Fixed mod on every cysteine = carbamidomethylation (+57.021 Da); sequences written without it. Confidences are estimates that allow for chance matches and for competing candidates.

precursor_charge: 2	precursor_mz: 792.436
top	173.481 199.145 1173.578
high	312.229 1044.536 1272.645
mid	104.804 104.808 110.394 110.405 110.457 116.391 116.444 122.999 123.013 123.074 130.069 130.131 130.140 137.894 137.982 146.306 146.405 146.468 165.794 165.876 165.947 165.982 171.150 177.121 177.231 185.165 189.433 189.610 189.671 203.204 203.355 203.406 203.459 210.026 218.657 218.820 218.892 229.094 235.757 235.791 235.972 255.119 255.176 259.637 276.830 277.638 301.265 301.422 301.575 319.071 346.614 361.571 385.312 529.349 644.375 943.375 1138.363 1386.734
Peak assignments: 529.349 y5 | 644.375 y6 +D | 1044.536 y10 | 1173.578 y11 +E | 1272.645 y12 +V | 199.145 b2 +VV | 312.229 b3 +I | 171.150 a2
Leading candidate: VVIVEDEGVDAALVR (prob. 0.90)
Modifications: none | Chemical formula: C69H118N18O24 | Explained intensity: 28% | Bond coverage: 6 of 14 | Precursor neutral mass: 1582.857 Da | Residues the ladder does not order: D6-V9, A11-R15

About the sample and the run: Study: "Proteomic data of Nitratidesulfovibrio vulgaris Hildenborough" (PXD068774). Material from Nitratidesulfovibrio vulgaris str. Hildenborough was analysed. The sample: strain: Hildenborough DSM 644; material: whole cell pellet; treatment: no sulfamethoxazole; dose: 0 µM; medium: hydrogen, acetate, sulfate; time: day 31, late stationary phase; extract: tryptic digest of crude extract. Digest: trypsin. Spectra were recorded on Orbitrap Fusion using HCD fragmentation.